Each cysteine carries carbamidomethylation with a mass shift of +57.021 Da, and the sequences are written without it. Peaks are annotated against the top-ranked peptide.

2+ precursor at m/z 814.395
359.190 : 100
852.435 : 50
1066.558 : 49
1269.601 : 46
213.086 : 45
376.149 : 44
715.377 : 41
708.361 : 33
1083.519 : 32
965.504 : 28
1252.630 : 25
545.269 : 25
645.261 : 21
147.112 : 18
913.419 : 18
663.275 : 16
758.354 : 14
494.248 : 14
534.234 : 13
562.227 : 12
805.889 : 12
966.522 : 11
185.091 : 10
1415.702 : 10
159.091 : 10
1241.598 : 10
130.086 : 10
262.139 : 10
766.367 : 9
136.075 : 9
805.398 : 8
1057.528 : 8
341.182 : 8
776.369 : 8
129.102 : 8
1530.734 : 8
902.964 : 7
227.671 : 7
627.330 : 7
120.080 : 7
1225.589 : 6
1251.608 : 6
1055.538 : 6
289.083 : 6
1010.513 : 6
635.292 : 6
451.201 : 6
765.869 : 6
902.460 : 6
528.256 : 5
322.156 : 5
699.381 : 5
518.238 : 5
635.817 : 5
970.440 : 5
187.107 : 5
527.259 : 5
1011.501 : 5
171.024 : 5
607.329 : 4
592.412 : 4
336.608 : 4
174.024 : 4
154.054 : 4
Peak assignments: 359.19: y3, 852.44: y7, 1066.56: y9, 1269.60: b10, 213.09: b2, 376.15: b3, 715.38: y6, 708.36: y11^2+, 1083.52: b9, 1252.63: y10, 545.27: y4, 645.26: b5-H2O, 147.11: y1, 913.42: b7, 663.28: b5, 758.35: b6-H2O, 494.25: internal-HGLW, 534.23: a4, 562.23: b4, 805.89: precursor-NH3^2+, 185.09: a2, 1415.70: y11, 159.09: immonium W, 1241.60: a10, 130.09: y1-NH3, 262.14: y2, 766.37: y12^2+ isotope, 136.08: immonium Y, 805.40: precursor-H2O^2+, 341.18: y3-H2O, 129.10: y1-H2O, 1530.73: y12, 765.87: y12^2+, 970.44: b8, 527.26: y4-H2O
Best match: PDYWTIHGLWPDK (0.99)
Modified residues: none | Formula: C79H106N18O20 | Cleavages seen: 12 of 12 | Source protein: Ribonuclease T2 (RNASET2, O00584) | Taxon: Homo sapiens | Neutral mass: 1626.775 Da | Order not shown by the fragments: none

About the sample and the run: Species sampled: Homo sapiens. The digestion used trypsin. Fragmentation was carried out by HCD, with Orbitrap Exploris 480 as the instrument.